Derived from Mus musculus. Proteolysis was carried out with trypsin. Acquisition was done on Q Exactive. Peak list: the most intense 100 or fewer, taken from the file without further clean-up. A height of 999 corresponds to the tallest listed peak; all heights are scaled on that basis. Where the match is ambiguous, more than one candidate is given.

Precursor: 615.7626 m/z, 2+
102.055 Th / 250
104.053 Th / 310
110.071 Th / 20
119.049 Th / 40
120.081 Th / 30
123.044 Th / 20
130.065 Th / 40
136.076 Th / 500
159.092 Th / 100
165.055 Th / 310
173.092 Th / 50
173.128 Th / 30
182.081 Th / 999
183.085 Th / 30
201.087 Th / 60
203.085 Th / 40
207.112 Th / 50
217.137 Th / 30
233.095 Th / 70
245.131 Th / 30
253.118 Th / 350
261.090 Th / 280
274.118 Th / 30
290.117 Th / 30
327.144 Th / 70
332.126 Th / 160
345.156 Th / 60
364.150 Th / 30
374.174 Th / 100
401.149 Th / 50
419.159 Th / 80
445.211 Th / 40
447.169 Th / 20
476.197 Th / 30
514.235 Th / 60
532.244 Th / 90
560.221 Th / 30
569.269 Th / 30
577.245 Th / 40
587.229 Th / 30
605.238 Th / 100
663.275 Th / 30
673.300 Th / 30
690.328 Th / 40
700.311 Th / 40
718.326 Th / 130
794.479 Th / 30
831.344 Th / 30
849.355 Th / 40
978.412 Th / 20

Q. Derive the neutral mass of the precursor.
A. Neutral mass: 1229.511 Da; formula: (m/z − 1.00728) × 2.

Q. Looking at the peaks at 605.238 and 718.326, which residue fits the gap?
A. Observed difference: 113.088. Matching residue: leucine or isoleucine (L/I). Residue mass: 113.084.

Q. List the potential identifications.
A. WSAMEIMEAY - 99%

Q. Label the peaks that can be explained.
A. [(182.08, "y1"), (253.12, "y2"), (274.12, "b2"), (345.16, "b3"), (476.20, "b4"), (605.24, "b5"), (718.33, "b6"), (849.36, "b7"), (978.41, "b8"), (364.15, "y3-H2O"), (327.14, "b3-H2O"), (587.23, "b5-H2O"), (700.31, "b6-H2O"), (831.34, "b7-H2O"), (577.25, "a5"), (690.33, "a6"), (173.09, "internal-EA-CO"), (201.09, "internal-EA"), (203.09, "internal-AM"), (217.14, "internal-IM-CO"), (233.10, "internal-ME-CO"), (245.13, "internal-IM"), (261.09, "internal-ME"), (290.12, "internal-SAM"), (332.13, "internal-AME"), (374.17, "internal-MEI"), (419.16, "internal-SAME"), (445.21, "internal-AMEI"), (102.06, "Imm-E"), (104.05, "Imm-M"), (136.08, "Imm-Y"), (159.09, "Imm-W"), (183.09, "y1+i")]

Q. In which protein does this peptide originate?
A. Voltage-gated potassium channel subunit beta-1 (Kcnab1, P63143), residues 224 to 233.

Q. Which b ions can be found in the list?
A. b2, b3, b4, b5, b6, b7 and b8.

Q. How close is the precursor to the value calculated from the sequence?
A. Referenced to the computed m/z of 615.7621, the error is +0.8 ppm.